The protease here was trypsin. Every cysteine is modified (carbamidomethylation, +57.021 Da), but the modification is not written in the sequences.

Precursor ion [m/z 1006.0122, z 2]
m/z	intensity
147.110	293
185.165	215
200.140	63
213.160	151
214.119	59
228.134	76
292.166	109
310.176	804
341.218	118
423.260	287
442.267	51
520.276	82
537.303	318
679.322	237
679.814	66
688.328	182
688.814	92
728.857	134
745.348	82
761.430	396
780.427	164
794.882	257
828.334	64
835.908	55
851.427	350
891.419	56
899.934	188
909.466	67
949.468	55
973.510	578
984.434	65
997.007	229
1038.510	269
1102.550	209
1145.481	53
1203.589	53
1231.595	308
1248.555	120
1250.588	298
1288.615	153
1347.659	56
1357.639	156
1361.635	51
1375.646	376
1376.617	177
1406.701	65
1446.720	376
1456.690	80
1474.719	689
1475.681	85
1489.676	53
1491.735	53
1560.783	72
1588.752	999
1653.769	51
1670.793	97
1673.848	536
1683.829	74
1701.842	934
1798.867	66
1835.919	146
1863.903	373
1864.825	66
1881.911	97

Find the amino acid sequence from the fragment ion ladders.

The neutral mass calculated from the precursor m/z 1006.0122 and charge 2+ is 2010.010 Da.

y fragments, read from the C-terminus, starting with one water and one proton (19.018):
y2 310.176: +291.158 = a gap, perhaps K + Y
y3 423.260: +113.084 = L/I
y4 537.303: +114.043 = N
y? 780.427: +243.124 = a gap, perhaps D + K, or R + S
y? 909.466: +129.039 = E
y? 1038.510: +129.044 = E
y? 1250.588: +212.078 = a gap, perhaps D + P
y? 1406.701: +156.113 = R
y? 1670.793: +264.092 = a gap, perhaps T + Y
y? 1798.867: +128.074 = Q
Subtract the last y ion from the whole peptide (MH+): 212.15 = a gap, perhaps L/I + V

b ladder, starting at 1.007 for a proton, read from the N-terminus:
b2 213.160: +212.153 = a gap, perhaps L/I + V
b3 341.218: +128.058 = Q
b4 442.267: +101.049 = T
b6 761.430: +319.163 = a gap, perhaps R + Y
b8 973.510: +212.080 = a gap, perhaps D + P
b9 1102.550: +129.040 = E
b10 1231.595: +129.045 = E
b11 1288.615: +57.020 = G
b12 1375.646: +87.031 = S
b13 1474.719: +99.073 = V
b14 1588.752: +114.033 = N
b15 1701.842: +113.090 = L/I
Gap between the last b ion and the whole peptide (MH+, less water): 291.16 = a gap, perhaps K + Y

The complement of y 1406.701 lies 163.06 from b 442.267: Y

Result: [212.153 Da]QTYR[212.080 Da]EEGSVNL[291.158 Da], incomplete where a mass is shown. Read L as L or I.

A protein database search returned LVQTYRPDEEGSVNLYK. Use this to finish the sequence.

Gap 212.153 -> LV (212.152)
Gap 212.080 -> PD (212.080)
Gap 291.158 -> YK (291.158)
Calculated mass 2010.006 Da; observed 2010.010 Da.

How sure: 99%
Explained peaks: y(2) = 310.176; y(3) = 423.260; y(4) = 537.303; y(7) = 780.427; y(8) = 909.466; y(9) = 1038.510; y(11) = 1250.588; y(12) = 1406.701; y(14) = 1670.793; y(14)(2+) = 835.908; y(15) = 1798.867; y(15)(2+) = 899.934; y(16)(2+) = 949.468; b(2) = 213.160; b(3) = 341.218; b(4) = 442.267; b(6) = 761.430; b(8) = 973.510; b(9) = 1102.550; b(10) = 1231.595; b(11) = 1288.615; b(12) = 1375.646; b(12)(2+) = 688.328; b(13) = 1474.719; b(14) = 1588.752; b(14)(2+) = 794.882; b(15) = 1701.842; b(15)(2+) = 851.427; y(2)-H2O = 292.166; y(4)-NH3 = 520.276; y(14)-NH3 = 1653.769; y(15)-NH3(2+) = 891.419; b(12)-H2O = 1357.639; b(12)-H2O(2+) = 679.322; b(12)-NH3(2+) = 679.814; b(13)-H2O(2+) = 728.857; b(15)-H2O = 1683.829; a(2) = 185.165; a(12) = 1347.659; a(13) = 1446.720; a(15) = 1673.848; parent-H2O(2+) = 997.007; internal VQ-CO = 200.140; internal VN = 214.119; internal VQ = 228.134